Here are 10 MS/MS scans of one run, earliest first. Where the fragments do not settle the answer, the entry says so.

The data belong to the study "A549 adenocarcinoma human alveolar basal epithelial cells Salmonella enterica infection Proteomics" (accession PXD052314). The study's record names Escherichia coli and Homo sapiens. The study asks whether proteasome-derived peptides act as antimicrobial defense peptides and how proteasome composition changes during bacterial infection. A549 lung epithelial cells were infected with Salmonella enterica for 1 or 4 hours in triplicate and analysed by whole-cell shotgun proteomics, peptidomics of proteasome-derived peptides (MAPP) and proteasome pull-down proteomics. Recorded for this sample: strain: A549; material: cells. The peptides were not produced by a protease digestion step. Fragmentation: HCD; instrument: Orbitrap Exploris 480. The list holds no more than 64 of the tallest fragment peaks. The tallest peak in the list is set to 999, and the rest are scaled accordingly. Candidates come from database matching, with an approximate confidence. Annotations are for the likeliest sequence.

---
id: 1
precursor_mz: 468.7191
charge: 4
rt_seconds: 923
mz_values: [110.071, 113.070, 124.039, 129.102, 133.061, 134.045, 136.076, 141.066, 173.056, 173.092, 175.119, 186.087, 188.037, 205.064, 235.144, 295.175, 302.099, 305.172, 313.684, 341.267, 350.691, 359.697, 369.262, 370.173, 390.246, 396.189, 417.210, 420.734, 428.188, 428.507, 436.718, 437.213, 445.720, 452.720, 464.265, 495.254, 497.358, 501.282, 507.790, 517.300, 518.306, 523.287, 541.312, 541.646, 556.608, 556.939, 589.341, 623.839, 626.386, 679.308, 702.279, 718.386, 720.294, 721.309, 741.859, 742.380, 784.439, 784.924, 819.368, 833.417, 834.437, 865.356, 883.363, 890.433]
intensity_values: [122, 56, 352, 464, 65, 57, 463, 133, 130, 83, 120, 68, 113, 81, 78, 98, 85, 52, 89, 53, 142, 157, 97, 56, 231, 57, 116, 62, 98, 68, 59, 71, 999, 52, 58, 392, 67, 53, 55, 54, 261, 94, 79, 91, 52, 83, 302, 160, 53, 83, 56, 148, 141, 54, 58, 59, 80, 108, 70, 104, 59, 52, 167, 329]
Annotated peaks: y1 at 175.12, y3 at 390.25, y4 at 518.31, y5 at 589.34, y5²⁺ at 295.18, y6 at 718.39, y6²⁺ at 359.70, y7 at 833.42, y7²⁺ at 417.21, y8 at 890.43, y8²⁺ at 445.72, y9²⁺ at 495.25, y13²⁺ at 741.86, y15³⁺ at 556.61, b2 at 205.06, b7 at 720.29, b8 at 883.36, y4-NH3 at 501.28, y6-H2O²⁺ at 350.69, y8-H2O²⁺ at 436.72, b2-CH4SO at 141.07, b8-CH4SO at 819.37, b8-H2O at 865.36, parent-CH4SO⁴⁺ at 452.72, int GD at 173.06, int GQ at 186.09, int GDE at 302.10, immonium Y at 136.08, y15³⁺ iso1 at 556.94
Best candidate: GM(+15.99)GQKDSYVGDEAQSKR
Posterior probability: 99%
Elemental formula: C75H122N24O30S | Cleavages seen: 11 of 16 | Precursor neutral mass: 1870.847 Da | Order taken from the database: G1-M2, G3-Q4, K5-S7, S15-K16

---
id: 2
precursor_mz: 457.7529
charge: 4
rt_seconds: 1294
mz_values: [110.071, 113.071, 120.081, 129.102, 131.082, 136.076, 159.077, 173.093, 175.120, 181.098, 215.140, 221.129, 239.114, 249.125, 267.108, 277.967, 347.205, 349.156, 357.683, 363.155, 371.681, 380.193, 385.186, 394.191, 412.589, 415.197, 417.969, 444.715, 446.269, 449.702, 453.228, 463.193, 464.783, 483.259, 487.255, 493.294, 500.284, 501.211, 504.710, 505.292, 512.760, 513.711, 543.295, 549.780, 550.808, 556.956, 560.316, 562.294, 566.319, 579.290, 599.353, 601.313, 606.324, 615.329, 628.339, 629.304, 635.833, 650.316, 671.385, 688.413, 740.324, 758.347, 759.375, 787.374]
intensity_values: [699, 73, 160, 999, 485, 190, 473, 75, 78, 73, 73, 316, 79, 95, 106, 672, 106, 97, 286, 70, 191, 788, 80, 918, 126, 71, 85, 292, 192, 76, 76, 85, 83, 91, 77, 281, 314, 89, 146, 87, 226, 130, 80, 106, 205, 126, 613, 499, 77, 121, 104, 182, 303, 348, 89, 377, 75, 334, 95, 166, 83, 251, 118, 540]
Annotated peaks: y8²⁺ at 464.78, y9²⁺ at 493.29, y10²⁺ at 550.81, y11²⁺ at 615.33, b5 at 500.28, b6 at 599.35, y11-H2O²⁺ at 606.32, b5-NH3 at 483.26
Best candidate: KVSQGVEDGPDTKRAKL
Posterior probability: 90%
Elemental formula: C77H134N24O27 | Cleavages seen: 5 of 16 | Precursor neutral mass: 1826.982 Da | Order taken from the database: K1-G5, P10-L17

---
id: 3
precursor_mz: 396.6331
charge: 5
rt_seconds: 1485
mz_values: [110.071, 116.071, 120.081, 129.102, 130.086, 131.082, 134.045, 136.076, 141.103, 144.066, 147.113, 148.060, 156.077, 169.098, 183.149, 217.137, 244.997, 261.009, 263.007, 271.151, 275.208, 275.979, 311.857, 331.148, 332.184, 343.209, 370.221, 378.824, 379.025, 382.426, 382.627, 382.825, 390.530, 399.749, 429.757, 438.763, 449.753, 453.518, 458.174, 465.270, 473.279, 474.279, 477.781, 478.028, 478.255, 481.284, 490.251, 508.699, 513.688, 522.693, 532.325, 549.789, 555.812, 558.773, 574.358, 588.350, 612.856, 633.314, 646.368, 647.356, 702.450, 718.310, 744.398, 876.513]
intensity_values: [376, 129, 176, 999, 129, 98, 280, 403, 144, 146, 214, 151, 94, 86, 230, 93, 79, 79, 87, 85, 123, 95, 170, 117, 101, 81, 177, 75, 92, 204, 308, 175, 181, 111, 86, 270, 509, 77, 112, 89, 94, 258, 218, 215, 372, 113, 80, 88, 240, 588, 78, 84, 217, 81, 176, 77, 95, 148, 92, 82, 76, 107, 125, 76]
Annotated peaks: y1 at 147.11, y2 at 275.21, y5 at 574.36, y6 at 702.45, y8 at 876.51, y8²⁺ at 438.76, y9²⁺ at 474.28, y10²⁺ at 555.81, y17⁵⁺ at 382.43, b2 at 169.10, y1-H2O at 129.10, y1-NH3 at 130.09, y8-H2O²⁺ at 429.76, y9-H2O²⁺ at 465.27, a2 at 141.10, immonium Y at 136.08, y17⁵⁺ iso1 at 382.63, y17⁵⁺ iso2 at 382.83
Best candidate: APLKSKMIYASSKDAIKK
Posterior probability: 90%
Elemental formula: C89H155N23O25S | Cleavages seen: 9 of 17 | Precursor neutral mass: 1978.129 Da | Order taken from the database: L3-I8, D14-I16

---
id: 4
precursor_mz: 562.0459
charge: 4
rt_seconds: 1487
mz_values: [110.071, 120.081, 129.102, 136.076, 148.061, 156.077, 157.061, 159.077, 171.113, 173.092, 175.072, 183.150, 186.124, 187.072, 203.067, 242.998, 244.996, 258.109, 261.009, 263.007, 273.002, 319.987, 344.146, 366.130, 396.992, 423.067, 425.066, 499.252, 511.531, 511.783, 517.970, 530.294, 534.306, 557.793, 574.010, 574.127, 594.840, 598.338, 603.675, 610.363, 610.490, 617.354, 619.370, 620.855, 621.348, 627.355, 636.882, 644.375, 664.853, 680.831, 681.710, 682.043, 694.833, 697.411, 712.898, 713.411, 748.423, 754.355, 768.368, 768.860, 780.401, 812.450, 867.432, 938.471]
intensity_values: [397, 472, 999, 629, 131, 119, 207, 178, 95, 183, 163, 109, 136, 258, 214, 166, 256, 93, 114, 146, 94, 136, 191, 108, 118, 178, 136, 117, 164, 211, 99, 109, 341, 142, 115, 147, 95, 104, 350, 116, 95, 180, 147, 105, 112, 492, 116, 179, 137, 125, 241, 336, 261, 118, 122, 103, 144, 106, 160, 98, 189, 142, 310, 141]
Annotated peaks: y9²⁺ at 594.84, y10²⁺ at 644.38, y11²⁺ at 712.90, y12²⁺ at 748.42, y13²⁺ at 812.45, y15³⁺ at 603.68, y16³⁺ at 627.36, y17³⁺ at 681.71, y17⁴⁺ at 511.53, b2 at 203.07, b3 at 366.13, a2 at 175.07, parent-NH3⁴⁺ at 557.79, immonium H at 110.07, immonium Y at 136.08, y17⁴⁺ iso1 at 511.78, y17³⁺ iso1 at 682.04
Best candidate: SDYAGKQAHVELAERMRKR
Posterior probability: 90%
Elemental formula: C94H157N33O29S | Cleavages seen: 8 of 18 | Precursor neutral mass: 2244.154 Da | Order taken from the database: S1-D2, G5-K6, E11-R19

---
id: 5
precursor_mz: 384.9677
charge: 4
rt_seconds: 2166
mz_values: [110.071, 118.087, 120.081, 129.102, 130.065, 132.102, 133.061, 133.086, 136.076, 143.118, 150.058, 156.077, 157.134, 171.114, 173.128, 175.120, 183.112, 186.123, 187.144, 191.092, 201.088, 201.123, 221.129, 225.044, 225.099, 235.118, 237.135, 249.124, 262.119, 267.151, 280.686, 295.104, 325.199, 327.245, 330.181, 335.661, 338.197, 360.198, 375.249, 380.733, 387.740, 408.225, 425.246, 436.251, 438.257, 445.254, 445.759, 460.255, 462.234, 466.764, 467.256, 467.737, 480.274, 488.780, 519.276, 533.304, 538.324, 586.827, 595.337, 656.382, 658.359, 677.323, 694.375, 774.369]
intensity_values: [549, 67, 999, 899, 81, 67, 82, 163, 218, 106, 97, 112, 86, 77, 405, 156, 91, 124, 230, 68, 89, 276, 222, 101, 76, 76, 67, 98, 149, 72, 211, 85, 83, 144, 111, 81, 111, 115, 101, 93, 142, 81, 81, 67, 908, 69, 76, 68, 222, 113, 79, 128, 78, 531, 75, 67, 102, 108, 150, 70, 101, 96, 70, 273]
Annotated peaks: y1 at 175.12, y4²⁺ at 280.69, y5²⁺ at 338.20, y6²⁺ at 387.74, y7²⁺ at 438.26, y8²⁺ at 488.78, y9²⁺ at 538.32, y10²⁺ at 595.34, y12⁴⁺ at 360.20, b2 at 201.12, b4 at 462.23, y5-NH3 at 658.36, y8-NH3²⁺ at 480.27, y10-NH3²⁺ at 586.83, b2-H2O at 183.11, b3-H2O at 330.18, a2 at 173.13, int TF-CO at 221.13, int TF at 249.12, int FN at 262.12, immonium F at 120.08
Best candidate: VTFNVTTVDTKRR
Posterior probability: 99%
Elemental formula: C66H113N21O21 | Cleavages seen: 10 of 12 | Precursor neutral mass: 1535.842 Da | Order taken from the database: T10-R12

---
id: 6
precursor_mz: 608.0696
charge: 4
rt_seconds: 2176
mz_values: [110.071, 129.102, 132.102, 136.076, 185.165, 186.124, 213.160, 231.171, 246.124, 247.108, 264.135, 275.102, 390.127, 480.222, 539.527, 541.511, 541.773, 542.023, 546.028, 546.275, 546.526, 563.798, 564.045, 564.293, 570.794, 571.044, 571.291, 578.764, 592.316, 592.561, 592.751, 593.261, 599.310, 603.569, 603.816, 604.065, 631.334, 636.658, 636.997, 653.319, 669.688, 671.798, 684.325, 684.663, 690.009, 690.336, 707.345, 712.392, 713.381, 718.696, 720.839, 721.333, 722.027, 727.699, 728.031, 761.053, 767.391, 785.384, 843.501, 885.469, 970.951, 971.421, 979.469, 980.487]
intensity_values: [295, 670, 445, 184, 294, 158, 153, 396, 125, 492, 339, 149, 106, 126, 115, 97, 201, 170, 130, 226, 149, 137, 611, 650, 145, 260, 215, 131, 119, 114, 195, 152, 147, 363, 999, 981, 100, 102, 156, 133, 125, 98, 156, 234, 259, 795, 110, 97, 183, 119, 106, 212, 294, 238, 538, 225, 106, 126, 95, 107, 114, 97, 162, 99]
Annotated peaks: y1 at 132.10, y2 at 231.17, y8 at 843.50, y20³⁺ at 713.38, b18²⁺ at 979.47, b18³⁺ at 653.32, y2-H2O at 213.16, b2-NH3 at 275.10, b3-NH3 at 390.13, b10-NH3²⁺ at 592.75, b12-NH3²⁺ at 671.80, b13-H2O²⁺ at 720.84, b13-NH3²⁺ at 721.33, b14-NH3²⁺ at 785.38, b18-NH3²⁺ at 970.95, a2 at 264.14, parent-H2O⁴⁺ at 603.57, parent-NH3⁴⁺ at 603.82, immonium H at 110.07, immonium Y at 136.08, parent-NH3⁴⁺ iso1 at 604.07
Best candidate: QYDSTHGKFHGTVKAENGKLVI
Posterior probability: 60%
Precursor neutral mass: 2428.249 Da

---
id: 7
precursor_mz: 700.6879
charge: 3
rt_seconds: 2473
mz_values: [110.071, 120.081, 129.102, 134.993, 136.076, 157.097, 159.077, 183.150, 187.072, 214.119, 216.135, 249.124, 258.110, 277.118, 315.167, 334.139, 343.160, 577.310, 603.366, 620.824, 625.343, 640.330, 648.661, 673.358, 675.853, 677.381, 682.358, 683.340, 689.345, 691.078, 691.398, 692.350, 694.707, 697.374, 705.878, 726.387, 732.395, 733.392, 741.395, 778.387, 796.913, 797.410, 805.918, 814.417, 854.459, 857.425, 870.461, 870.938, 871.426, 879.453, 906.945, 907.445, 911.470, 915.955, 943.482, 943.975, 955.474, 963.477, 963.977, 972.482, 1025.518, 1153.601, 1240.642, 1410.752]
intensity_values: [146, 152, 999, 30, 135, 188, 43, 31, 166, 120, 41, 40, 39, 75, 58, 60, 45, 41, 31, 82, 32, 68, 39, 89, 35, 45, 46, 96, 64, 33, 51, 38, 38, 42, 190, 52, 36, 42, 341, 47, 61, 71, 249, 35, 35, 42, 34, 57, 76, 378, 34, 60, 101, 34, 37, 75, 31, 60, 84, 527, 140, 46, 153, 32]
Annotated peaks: y5 at 625.34, y6 at 726.39, y8 at 911.47, y9 at 1025.52, y10 at 1153.60, y10²⁺ at 577.31, y11 at 1240.64, y11²⁺ at 620.82, y13 at 1410.75, y13²⁺ at 705.88, y14²⁺ at 741.40, y15²⁺ at 805.92, y16²⁺ at 879.45, y17²⁺ at 943.98, y18²⁺ at 972.48, y18³⁺ at 648.66, b2 at 157.10, b3 at 214.12, b4 at 343.16, y14-H2O²⁺ at 732.40, y15-H2O²⁺ at 796.91, y15-NH3²⁺ at 797.41, y16-NH3²⁺ at 870.94, y18-H2O²⁺ at 963.48, y18-NH3²⁺ at 963.98, a2 at 129.10, a4 at 315.17, int GE-CO at 159.08, int GE at 187.07, int SK at 216.14, int EF-CO at 249.12, int EAG at 258.11, int EF at 277.12, int GEF at 334.14, immonium H at 110.07, immonium F at 120.08
Best candidate: GVGEFEAGISKNGQTREHAL
Posterior probability: 99%
Elemental formula: C89H142N28O31 | Cleavages seen: 12 of 19 | Precursor neutral mass: 2099.042 Da | Order taken from the database: G1-V2, G8-I9, G13-Q14, R16-L20

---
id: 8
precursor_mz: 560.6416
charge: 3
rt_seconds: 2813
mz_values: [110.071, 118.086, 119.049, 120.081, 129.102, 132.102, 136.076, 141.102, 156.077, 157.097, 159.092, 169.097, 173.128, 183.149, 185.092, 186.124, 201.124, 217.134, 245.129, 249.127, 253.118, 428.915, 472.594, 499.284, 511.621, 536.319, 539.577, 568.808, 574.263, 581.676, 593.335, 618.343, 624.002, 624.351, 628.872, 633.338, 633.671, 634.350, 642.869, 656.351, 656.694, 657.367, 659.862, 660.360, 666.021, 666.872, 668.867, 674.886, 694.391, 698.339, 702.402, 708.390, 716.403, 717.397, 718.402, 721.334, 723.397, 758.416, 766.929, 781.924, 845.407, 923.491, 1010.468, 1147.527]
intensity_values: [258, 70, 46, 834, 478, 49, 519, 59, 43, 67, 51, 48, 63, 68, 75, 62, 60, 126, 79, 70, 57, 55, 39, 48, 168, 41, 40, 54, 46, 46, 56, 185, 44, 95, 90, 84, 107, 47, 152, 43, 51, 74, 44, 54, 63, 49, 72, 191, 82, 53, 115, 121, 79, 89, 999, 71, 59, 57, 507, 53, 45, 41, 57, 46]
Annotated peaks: y1 at 118.09, y2 at 249.13, y8 at 923.49, y10²⁺ at 568.81, y11²⁺ at 618.34, y12²⁺ at 674.89, y13²⁺ at 718.40, y14²⁺ at 766.93, y14³⁺ at 511.62, b2 at 245.13, b12²⁺ at 666.87, b13²⁺ at 716.40, b14²⁺ at 781.92, y14-NH3²⁺ at 758.42, a2 at 217.13, int VG-CO at 129.10, int VG at 157.10, int SI-CO at 173.13, int PS at 185.09, int SI at 201.12, immonium H at 110.07, immonium F at 120.08
Best candidate: FPSIVGRPRHQGVMV
Posterior probability: 99%
Elemental formula: C75H122N24O18S | Cleavages seen: 9 of 14 | Precursor neutral mass: 1678.903 Da | Order taken from the database: G6-R7, P8-G12

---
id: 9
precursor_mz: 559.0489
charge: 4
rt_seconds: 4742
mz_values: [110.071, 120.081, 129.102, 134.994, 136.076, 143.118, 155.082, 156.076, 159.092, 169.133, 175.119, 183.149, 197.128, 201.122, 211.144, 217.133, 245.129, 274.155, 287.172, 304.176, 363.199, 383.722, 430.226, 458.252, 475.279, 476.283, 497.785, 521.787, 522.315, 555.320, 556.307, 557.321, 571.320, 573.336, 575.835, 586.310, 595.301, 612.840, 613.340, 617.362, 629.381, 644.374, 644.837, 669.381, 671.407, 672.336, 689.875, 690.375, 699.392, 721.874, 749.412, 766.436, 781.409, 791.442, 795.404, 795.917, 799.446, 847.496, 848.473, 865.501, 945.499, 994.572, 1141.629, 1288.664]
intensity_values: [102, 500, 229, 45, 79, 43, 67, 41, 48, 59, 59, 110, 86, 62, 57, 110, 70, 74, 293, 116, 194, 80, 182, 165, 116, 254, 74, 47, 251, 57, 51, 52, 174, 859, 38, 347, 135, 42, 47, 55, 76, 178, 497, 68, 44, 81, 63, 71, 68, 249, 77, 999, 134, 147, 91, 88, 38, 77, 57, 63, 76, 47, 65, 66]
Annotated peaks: y1 at 175.12, y3 at 363.20, y4 at 476.28, y5 at 573.34, y5²⁺ at 287.17, y6 at 644.37, y7 at 791.44, y8 at 848.47, b2 at 197.13, b7 at 847.50, b8 at 994.57, b8²⁺ at 497.79, b9 at 1141.63, b9²⁺ at 571.32, b10 at 1288.66, b10²⁺ at 644.84, b10³⁺ at 430.23, b12²⁺ at 721.87, b13²⁺ at 795.40, y2-NH3 at 245.13, y5-H2O at 555.32, y5-NH3 at 556.31, a2 at 169.13, int PG at 155.08, int PL-CO at 183.15, int PL at 211.14, immonium H at 110.07, immonium F at 120.08
Best candidate: VPFPRLHFFM(+15.99)PGFAPLTSR
Posterior probability: 99%
Elemental formula: C108H157N27O23S | Cleavages seen: 12 of 18 | Precursor neutral mass: 2232.166 Da | Order taken from the database: V1-P2, F3-H7, T17-S18

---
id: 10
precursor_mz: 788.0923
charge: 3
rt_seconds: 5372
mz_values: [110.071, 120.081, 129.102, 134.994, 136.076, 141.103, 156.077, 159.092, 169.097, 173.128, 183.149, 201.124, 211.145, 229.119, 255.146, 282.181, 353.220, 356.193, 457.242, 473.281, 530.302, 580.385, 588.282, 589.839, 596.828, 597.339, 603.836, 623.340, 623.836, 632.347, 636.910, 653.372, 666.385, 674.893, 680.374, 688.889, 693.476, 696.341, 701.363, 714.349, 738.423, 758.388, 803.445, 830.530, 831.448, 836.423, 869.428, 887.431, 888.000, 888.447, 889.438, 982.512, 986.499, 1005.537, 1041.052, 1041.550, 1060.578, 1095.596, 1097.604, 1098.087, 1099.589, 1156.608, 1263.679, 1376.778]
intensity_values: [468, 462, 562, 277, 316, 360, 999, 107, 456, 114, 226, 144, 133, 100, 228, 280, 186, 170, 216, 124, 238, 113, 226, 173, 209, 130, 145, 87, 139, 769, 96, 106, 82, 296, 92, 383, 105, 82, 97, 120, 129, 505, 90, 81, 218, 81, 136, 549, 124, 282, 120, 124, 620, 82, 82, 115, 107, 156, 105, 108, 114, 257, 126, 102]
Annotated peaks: y1 at 156.08, y2 at 255.15, y3 at 356.19, y4 at 457.24, y5 at 588.28, y6 at 701.36, y7 at 758.39, y8 at 887.43, y9 at 986.50, y10 at 1099.59, y11 at 1156.61, y18²⁺ at 1005.54, y19²⁺ at 1041.05, b2 at 169.10, b3 at 282.18, b4 at 353.22, b6 at 580.39, b8 at 830.53, b9²⁺ at 473.28, b10²⁺ at 530.30, b11²⁺ at 603.84, b12 at 1263.68, b12²⁺ at 632.35, b13 at 1376.78, b13²⁺ at 688.89, b14²⁺ at 738.42, b16²⁺ at 831.45, b17²⁺ at 888.00, y8-H2O at 869.43, b12-H2O²⁺ at 623.34, b12-NH3²⁺ at 623.84, b13-NH3²⁺ at 680.37, b21-NH3²⁺ at 1095.60, a2 at 141.10, int TV-CO at 173.13, int PL-CO at 183.15, int TV at 201.12, int PL at 211.15, int VE at 229.12, immonium H at 110.07, immonium F at 120.08, y19²⁺ iso1 at 1041.55
Best candidate: APLAKVIHDNFGIVEGLMTTVH
Posterior probability: 99%
Elemental formula: C107H172N28O30S | Cleavages seen: 18 of 21 | Precursor neutral mass: 2361.255 Da | Order taken from the database: A1-P2, K5-V6, I7-H8